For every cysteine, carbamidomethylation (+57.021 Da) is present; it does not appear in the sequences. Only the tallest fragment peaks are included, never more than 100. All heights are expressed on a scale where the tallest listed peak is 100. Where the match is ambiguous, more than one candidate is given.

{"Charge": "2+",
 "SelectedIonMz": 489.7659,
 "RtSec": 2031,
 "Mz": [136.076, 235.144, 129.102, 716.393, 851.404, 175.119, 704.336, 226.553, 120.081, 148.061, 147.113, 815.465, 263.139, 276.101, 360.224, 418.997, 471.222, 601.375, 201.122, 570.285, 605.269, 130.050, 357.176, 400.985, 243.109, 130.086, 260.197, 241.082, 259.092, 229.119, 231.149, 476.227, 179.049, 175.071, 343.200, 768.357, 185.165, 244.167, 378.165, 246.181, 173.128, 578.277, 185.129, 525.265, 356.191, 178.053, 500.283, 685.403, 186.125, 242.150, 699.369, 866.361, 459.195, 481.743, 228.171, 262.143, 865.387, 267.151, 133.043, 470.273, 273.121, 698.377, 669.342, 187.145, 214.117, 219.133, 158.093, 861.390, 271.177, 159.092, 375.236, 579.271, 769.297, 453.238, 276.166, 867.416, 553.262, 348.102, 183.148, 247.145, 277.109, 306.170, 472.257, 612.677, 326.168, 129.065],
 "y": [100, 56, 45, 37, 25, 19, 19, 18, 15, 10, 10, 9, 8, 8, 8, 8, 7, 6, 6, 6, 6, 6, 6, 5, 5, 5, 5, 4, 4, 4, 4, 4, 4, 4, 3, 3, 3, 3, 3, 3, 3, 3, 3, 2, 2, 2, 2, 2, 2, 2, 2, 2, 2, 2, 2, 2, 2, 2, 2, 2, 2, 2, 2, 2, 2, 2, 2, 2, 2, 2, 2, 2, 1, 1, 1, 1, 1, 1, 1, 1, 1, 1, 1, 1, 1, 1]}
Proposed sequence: YVDIQNVK
P(correct): 99%
Modified residues: none | Elemental formula: C44H71N11O14 | Calculated monoisotopic mass: 977.5182 Da | Mass error: -1.0 ppm | Cleavages seen: 6 of 7 | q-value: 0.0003 | Protein match: Molecular chaperone (Small heat shock protein) (Ferpe_0340, H9UAD8) | Position in protein: 108-115 | Taxon: Fervidobacterium pennivorans | Observed mass: 977.517 Da | Cleavage: one end was not made by the enzyme | Stretches of unproven order: I4-Q5
Ions assigned: 129.102: y(1)-H2O+, 130.086: y(1)-NH3+, 136.076: immonium Y, 147.113: y(1)+, 186.125: int. NV-CO, 201.122: int. DI-CO, 214.117: int. NV, 228.171: y(2)-H2O+, 229.119: int. DI, 235.144: a(2)+, 242.150: int. IQ, 243.109: int. QN, 246.181: y(2)+, 263.139: b(2)+, 343.200: y(3)-NH3+, 356.191: int. IQN, 357.176: int. DIQ, 360.224: y(3)+, 378.165: b(3)+, 470.273: y(4)-H2O+, 471.222: int. DIQN, 601.375: y(5)+, 698.377: y(6)-H2O+, 699.369: y(6)-NH3+, 716.393: y(6)+, 815.465: y(7)+

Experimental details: Species: Fervidobacterium pennivorans DSM 9078. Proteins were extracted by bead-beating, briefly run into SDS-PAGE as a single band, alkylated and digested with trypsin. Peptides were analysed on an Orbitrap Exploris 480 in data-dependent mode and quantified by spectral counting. Conditions of this sample: strain: DSM 9078; genome: CP003260. Proteolysis was carried out with trypsin. MS used: Orbitrap Exploris 480.